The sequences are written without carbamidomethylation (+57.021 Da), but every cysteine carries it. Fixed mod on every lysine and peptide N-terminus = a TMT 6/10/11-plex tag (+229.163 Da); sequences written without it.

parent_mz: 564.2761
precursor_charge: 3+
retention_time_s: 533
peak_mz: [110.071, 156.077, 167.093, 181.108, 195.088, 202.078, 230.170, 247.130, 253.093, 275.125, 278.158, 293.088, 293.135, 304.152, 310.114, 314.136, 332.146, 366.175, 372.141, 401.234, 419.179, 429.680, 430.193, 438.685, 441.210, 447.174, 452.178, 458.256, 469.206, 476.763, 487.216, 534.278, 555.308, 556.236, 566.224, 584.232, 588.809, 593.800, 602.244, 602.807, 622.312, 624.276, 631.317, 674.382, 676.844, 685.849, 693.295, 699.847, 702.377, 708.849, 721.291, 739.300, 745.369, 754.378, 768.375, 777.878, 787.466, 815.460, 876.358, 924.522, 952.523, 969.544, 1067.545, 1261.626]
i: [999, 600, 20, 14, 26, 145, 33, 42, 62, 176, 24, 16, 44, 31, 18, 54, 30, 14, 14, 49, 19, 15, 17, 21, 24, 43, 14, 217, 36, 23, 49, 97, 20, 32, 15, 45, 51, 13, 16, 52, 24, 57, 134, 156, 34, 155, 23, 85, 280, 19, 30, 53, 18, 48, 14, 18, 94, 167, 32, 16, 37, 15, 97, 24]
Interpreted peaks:
110.07,immonium H
156.08,y1
167.09,internal HG-28
195.09,internal HG
230.17,cleaved tag
253.09,internal HD
275.13,y2-18
293.14,y2
310.11,internal DHG
332.15,internal HGH
366.18,internal LHD
401.23,b2
429.68,y7-18(2+)
430.19,y3
438.69,y7(2+)
447.17,internal HDHG
458.26,b3
469.21,y4-18
476.76,b7(2+)
487.22,y4
534.28,b8(2+)
555.31,b4
593.80,b9-18(2+)
602.81,b9(2+)
622.31,b10-18(2+)
624.28,y5
631.32,b10(2+)
674.38,a5
699.85,b11(2+)
702.38,b5
721.29,y6-18
739.30,y6
768.38,b12(2+)
787.47,a6
815.46,b6
876.36,y7
924.52,a7
952.52,b7
1067.55,b8
1261.63,b10
Suggested sequence: GNGPFLHDHGHHH, probability 60%; alternatively GNGPFIHDHGHHH, probability 35%
The sequence fits with Ile and with Leu.
Observed mass: 1689.806 Da

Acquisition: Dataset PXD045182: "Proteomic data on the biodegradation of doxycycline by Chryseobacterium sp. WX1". This one is from Chryseobacterium sp. P567. Conditions of this sample: strain: WX1; material: cells; time: 24 h; medium: doxycycline degradation medium. Digested with trypsin. MS/MS on Orbitrap Exploris 480, fragmentation by HCD.